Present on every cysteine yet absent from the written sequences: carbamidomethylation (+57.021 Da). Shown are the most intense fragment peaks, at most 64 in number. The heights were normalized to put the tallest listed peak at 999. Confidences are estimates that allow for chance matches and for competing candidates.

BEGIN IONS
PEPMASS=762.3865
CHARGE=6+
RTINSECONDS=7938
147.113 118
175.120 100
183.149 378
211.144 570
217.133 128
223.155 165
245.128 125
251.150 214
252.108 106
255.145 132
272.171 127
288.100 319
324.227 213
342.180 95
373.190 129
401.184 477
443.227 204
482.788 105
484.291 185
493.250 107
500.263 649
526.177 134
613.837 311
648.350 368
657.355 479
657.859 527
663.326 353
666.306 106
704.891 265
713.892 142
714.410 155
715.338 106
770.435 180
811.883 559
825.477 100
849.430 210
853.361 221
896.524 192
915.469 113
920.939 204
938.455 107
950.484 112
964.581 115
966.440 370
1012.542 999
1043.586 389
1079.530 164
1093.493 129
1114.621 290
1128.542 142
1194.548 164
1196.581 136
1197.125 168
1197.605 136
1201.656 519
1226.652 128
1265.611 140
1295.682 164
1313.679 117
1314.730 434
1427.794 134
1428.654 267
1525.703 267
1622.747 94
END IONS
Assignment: HILRPYLAFDSILCEALQHNLPPFTPPPHTEDSVYPMPR
Assignment confidence: 90%
Calculated monoisotopic mass: 4568.2773 Da | Precursor error: -0.4 ppm | Backbone bonds with an ion: 18 of 38 | Order not shown by the fragments: H1-I2, L3-A8, F9-D10, C14-A16, L17-T25, E31-D32, S33-V34, P36-M37
Fragment annotation: y4 (500.26) | int LP (211.14) | y14(2+) (811.88) | b11(2+) iso1 (657.86) | b11(2+) (657.36) | int LP-28 (183.15) | b11-18(2+) (648.35) | y5 (663.33) | b10(2+) (613.84) | y12 (1428.65) | y13 (1525.70) | b12-18(2+) (704.89) | b2 (251.15) | y7 (849.43) | int PPFT (443.23) | b13(2+) (770.44) | a2 (223.16) | y10 (1194.55) | b11-18 (1295.68) | b12(2+) (713.89) | y2-17 (255.15) | y6-17(2+) (373.19) | y9 (1093.49) | int PF-28 (217.13) | b10 (1226.65) | y2 (272.17) | int PF (245.13) | b11 (1313.68) | b8 (964.58) | b16(2+) (950.48) | int LQHN (493.25) | y11(2+) (666.31) | int HN (252.11) | b8(2+) (482.79) | y1 (175.12) | int PPF (342.18) | y14 (1622.75)

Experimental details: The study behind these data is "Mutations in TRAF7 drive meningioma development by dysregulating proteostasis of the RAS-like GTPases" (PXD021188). The sample is from Homo sapiens. Experimental condition: material: primary meningeal cells; extract: tryptic digest, total proteome. The peptides come from proteins digested with trypsin. Instrument of acquisition: Q Exactive HF.